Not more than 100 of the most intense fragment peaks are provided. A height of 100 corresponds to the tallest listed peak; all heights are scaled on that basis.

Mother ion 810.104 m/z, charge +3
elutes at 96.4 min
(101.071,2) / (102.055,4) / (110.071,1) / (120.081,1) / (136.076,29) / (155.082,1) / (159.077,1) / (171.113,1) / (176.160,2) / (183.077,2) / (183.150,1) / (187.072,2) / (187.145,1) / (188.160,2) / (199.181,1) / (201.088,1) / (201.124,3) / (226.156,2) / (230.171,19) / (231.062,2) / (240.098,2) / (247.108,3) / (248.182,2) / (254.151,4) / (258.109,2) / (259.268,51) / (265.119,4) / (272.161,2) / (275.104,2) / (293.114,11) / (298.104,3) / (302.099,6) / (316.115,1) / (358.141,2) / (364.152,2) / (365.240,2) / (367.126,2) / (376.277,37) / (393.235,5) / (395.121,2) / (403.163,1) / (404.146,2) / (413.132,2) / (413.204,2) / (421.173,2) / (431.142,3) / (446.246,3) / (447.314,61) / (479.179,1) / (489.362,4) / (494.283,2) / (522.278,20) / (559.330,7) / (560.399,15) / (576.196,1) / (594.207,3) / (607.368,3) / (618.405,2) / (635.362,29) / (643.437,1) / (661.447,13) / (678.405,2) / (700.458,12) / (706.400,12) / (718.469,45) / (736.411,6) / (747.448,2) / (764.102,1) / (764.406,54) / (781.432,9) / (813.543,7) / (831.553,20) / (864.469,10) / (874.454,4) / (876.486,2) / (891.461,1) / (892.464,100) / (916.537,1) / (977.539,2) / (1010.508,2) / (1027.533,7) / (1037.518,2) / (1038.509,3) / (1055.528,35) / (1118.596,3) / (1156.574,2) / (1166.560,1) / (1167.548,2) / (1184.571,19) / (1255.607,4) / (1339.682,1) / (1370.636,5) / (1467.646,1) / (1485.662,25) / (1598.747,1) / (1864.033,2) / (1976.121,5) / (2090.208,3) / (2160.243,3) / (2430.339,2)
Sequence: (+229.16)-SELFPLSDYGLTEEEIK(+229.16) 90%
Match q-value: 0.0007
Species: Bacillus subtilis
Order not shown by the fragments: S1-E2, P5-L6, S7-D8, Y9-L11
Peak annotations: {"y1": 376.277, "y2": 489.362, "y3": 618.405, "y4": 747.448, "y5": 876.486, "y6": 977.539, "b2": 446.246, "b3": 559.330, "b4": 706.400, "b6": 916.537, "b8": 1118.596, "a4": 678.405, "immonium E": 102.055, "immonium F": 120.081, "immonium Y": 136.076, "tag ion": 230.171}

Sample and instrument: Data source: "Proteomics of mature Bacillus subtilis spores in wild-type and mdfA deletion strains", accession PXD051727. Sample: Bacillus subtilis PY79. Recorded for this sample: strain: PY79; material: mature spores; extract: high pH reversed-phase peptide fraction; fraction: 3. Digestion protease: trypsin. Note that the instrument was Orbitrap Fusion.